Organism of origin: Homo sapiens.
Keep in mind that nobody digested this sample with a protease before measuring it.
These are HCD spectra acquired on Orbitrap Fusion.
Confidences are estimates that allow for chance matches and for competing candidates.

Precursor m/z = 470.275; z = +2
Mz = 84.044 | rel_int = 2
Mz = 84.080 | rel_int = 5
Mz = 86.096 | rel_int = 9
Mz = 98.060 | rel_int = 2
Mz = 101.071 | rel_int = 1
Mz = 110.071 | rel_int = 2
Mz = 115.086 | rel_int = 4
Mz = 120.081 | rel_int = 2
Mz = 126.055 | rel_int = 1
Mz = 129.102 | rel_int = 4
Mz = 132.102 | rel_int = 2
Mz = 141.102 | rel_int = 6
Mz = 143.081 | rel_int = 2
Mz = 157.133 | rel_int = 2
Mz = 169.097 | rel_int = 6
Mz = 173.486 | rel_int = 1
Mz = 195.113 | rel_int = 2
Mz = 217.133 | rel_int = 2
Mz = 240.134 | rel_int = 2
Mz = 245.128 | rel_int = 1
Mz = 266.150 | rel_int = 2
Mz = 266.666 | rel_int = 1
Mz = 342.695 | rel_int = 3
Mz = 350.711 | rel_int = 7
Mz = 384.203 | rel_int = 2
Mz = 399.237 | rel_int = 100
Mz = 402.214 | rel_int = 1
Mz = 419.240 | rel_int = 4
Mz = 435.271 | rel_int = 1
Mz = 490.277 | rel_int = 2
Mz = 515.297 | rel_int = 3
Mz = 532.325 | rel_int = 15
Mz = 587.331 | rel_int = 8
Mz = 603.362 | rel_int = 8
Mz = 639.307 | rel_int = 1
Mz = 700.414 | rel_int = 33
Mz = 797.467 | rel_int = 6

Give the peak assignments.
y1 +L at 132.102 | y3 +FR at 435.271 | y4 +P at 532.325 | y4 2+ at 266.666 | y5 +A at 603.362 | y6 +P at 700.414 | y6 2+ at 350.711 | y7 +P at 797.467 | y7 2+ at 399.237 | b2 +AA at 143.081 | b3 +P at 240.134 | y4-NH3 at 515.297 | a2 at 115.086 | internal-AP-CO at 141.102 | internal-AP at 169.097 | internal-PP at 195.113 | internal-PF-CO at 217.133 | internal-PF at 245.128 | internal-APP at 266.150 | imm. L/I at 86.096 | imm. F at 120.081

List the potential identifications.
  AAPPAPFRL (99%)

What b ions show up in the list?
b2 and b3.